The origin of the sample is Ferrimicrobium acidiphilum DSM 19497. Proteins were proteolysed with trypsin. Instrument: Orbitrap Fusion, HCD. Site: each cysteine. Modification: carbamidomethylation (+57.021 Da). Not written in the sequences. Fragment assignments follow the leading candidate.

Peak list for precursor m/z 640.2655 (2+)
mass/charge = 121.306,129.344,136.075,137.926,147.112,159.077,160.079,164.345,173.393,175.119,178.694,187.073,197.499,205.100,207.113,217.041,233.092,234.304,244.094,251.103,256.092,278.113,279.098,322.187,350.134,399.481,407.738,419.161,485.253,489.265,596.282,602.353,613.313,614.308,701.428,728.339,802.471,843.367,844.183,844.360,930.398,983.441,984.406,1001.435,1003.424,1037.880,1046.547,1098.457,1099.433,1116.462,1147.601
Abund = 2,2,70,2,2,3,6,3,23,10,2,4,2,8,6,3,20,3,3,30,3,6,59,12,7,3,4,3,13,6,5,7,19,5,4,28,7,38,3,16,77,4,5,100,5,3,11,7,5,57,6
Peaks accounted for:
* 175.119 = y1
* 322.187 = y2
* 485.253 = y3
* 613.313 = y4
* 728.339 = y5
* 843.367 = y6
* 930.398 = y7
* 1001.435 = y8
* 1116.462 = y9
* 279.098 = b2
* 350.134 = b3
* 596.282 = y4-NH3
* 984.406 = y8-NH3
* 1098.457 = y9-H2O
* 1099.433 = y9-NH3
* 419.161 = b4-H2O
* 251.103 = a2
* 159.077 = internal AS
* 187.073 = internal N[Deamidated]A
* 244.094 = internal DQ
* 136.075 = imm. Y
First choice: YN[Deamidated]ASDDQYFR (0.99)
PTMs: deamidation on N2 | Molecular formula: C56H74N14O21 | Monoisotopic mass: 1278.5153 Da | Precursor error: +0.9 ppm | Bond coverage: 9 of 9 | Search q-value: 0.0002 | Source protein: Superoxide dismutase [Ni] (sodN, A0A0D8FWJ3) | Species: Ferrimicrobium acidiphilum | Precursor neutral mass: 1278.516 Da